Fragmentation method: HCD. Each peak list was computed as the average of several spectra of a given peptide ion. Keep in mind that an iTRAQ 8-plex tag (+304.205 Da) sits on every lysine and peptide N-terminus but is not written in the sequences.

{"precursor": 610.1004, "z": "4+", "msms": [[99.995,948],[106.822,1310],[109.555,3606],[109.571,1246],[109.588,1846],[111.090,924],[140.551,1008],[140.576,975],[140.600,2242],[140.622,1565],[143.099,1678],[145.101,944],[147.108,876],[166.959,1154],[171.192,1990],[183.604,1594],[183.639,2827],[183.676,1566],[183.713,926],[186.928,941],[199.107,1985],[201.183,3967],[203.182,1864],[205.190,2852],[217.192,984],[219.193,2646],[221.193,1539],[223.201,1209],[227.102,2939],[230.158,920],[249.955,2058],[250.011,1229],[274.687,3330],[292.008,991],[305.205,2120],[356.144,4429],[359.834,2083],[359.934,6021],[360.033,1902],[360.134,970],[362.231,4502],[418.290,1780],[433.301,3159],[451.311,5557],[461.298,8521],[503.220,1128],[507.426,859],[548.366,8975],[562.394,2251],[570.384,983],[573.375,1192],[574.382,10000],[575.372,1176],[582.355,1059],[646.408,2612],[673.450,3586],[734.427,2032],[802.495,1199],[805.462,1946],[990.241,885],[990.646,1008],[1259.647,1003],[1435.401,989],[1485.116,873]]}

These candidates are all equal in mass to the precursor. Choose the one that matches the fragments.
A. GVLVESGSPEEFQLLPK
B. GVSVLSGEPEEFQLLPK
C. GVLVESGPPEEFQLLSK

The answer is A.

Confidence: secure
Marked peaks:
ion	m/z
y1	451.311
y2	548.366
y2^2+	274.687
b1	362.231
b2	461.298
b3	574.382
b4	673.450
b5	802.495
a2	433.301
int(PEE)	356.144
cleaved tag	305.205